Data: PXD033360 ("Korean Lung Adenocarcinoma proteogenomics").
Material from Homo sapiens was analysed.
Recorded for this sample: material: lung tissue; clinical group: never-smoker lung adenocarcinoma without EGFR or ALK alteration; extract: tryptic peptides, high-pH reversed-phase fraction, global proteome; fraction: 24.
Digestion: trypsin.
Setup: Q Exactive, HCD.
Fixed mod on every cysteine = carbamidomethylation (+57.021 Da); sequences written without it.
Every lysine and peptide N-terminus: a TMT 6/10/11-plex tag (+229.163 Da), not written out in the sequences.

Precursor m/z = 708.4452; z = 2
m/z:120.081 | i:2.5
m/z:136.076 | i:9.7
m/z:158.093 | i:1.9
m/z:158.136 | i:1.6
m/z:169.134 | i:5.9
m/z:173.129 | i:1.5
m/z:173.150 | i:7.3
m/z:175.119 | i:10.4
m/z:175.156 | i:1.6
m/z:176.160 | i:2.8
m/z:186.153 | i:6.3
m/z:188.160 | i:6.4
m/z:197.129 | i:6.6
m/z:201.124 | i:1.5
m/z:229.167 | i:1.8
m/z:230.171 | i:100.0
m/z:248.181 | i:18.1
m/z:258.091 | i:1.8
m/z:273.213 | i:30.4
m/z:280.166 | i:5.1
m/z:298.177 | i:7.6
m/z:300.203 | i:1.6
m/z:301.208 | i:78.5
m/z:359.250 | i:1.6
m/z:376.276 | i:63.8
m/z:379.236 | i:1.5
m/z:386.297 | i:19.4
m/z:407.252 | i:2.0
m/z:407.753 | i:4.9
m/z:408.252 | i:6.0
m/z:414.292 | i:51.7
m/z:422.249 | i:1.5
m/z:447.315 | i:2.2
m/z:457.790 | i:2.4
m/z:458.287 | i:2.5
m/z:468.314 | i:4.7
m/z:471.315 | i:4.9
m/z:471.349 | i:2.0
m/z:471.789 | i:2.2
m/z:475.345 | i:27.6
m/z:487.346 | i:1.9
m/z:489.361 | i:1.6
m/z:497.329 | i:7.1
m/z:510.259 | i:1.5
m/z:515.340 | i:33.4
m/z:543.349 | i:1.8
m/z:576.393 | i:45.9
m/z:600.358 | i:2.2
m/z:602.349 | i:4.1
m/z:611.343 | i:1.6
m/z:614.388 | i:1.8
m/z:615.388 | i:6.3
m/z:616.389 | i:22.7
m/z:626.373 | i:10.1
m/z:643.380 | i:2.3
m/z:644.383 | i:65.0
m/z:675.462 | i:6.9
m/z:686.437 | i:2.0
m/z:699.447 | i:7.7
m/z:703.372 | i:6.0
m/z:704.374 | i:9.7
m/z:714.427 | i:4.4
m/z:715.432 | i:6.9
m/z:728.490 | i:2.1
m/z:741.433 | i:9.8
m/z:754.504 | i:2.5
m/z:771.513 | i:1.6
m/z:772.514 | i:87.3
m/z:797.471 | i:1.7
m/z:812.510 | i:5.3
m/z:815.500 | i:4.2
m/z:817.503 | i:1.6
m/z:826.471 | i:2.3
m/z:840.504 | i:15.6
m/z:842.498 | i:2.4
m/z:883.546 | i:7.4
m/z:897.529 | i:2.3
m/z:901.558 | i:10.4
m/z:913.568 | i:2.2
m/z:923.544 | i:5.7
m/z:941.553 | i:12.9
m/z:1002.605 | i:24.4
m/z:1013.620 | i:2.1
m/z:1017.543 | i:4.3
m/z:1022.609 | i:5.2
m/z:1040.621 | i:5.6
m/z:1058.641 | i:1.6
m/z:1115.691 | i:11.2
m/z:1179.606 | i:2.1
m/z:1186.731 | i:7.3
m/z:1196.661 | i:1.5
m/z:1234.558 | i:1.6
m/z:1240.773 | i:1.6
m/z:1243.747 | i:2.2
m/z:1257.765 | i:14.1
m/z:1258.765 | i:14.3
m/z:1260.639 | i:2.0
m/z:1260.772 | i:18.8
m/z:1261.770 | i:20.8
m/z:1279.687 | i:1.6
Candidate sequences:
  AITEPVTVK, 0.99
Modifications: only the fixed ones
Elemental formula: C59[13C]8H116N12[15N]2O18
Error: -3.0 ppm
Matched intensity: 74%
Cleavages seen: 8 of 8
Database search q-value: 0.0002
From protein: Proto-oncogene c-Rel (REL, Q04864)
Protein positions: 252-260
Taxon: Homo sapiens
Neutral mass: 1414.876 Da
Assigned peaks:
169.134	internal-PV-CO
173.129	internal-VT-CO
197.129	internal-PV
201.124	internal-VT
230.171	cleaved tag
273.213	a1
280.166	internal-PVT-H2O
298.177	internal-PVT
301.208	b1
359.250	y1-NH3
376.276	y1
386.297	a2
414.292	b2
475.345	y2
487.346	a3
497.329	b3-H2O
515.340	b3
576.393	y3
616.389	a4
626.373	b4-H2O
644.383	b4
675.462	y4
699.447	parent-H2O^2+
741.433	b5
754.504	y5-H2O
772.514	y5
812.510	a6
840.504	b6
883.546	y6-H2O
901.558	y6
923.544	b7-H2O
941.553	b7
1002.605	y7
1022.609	b8-H2O
1040.621	b8
1115.691	y8